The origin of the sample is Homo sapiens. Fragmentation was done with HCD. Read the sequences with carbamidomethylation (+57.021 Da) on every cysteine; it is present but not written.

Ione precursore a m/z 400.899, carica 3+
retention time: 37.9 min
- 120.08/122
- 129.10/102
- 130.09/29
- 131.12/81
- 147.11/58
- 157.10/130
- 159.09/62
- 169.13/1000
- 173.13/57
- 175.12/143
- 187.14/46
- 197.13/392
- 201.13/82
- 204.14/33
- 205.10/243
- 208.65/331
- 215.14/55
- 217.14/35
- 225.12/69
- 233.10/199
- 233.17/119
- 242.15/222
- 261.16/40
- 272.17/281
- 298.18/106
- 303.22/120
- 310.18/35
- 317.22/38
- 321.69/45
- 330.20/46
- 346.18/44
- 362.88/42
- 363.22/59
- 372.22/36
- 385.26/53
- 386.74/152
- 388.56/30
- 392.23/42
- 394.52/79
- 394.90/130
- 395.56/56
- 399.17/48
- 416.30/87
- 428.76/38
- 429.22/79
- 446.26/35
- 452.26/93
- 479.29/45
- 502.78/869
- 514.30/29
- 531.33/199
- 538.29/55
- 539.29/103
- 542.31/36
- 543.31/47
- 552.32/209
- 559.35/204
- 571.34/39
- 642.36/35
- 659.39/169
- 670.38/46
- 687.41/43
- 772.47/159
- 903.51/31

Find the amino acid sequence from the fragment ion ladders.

The 3+ precursor ion, m/z 400.899, has neutral mass 1199.675 Da.

The y ions, taken from the C-terminus, build up from water plus a proton (19.018):
y1 175.12: +156.10 = R
y2 303.22: +128.10 = K
y3 416.30: +113.08 = L/I
y4 531.33: +115.03 = D
y5 659.39: +128.06 = Q
y6 772.47: +113.08 = L/I
y7 903.51: +131.04 = M
From the end of the y ladder to the whole peptide (MH+): 297.17 = a gap that this step does not resolve

Reading the b ions from the N-terminus, with a proton (1.007) as the start:
b2 197.13: +196.12 = possibly P + V
b3 298.18: +101.05 = T
b4 429.22: +131.04 = M
b5 542.31: +113.09 = L/I

Result: <196.12>TMLQDLKR, incomplete where a mass is shown. Any L could be I.

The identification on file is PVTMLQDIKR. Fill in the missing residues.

196.12 Da is PV, whose residues add up to 196.121.
Whole peptide: calculated 1199.670 Da, measured 1199.675.

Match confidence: 99%
Explained peaks: 169.13 -> a2, 173.13 -> internal VT-28, 175.12 -> y1, 197.13 -> b2, 201.13 -> internal VT, 205.10 -> internal TM-28, 208.65 -> y3^2, 233.10 -> internal TM, 242.15 -> internal LQ, 298.18 -> b3, 303.22 -> y2, 321.69 -> y5-17^2, 330.20 -> y5^2, 346.18 -> internal TML, 386.74 -> y6^2, 394.90 -> p-18^3, 416.30 -> y3, 429.22 -> b4, 452.26 -> y7^2, 502.78 -> y8^2, 514.30 -> y4-17, 531.33 -> y4, 542.31 -> b5, 543.31 -> y9-18^2, 552.32 -> y9^2, 642.36 -> y5-17, 659.39 -> y5, 772.47 -> y6, 903.51 -> y7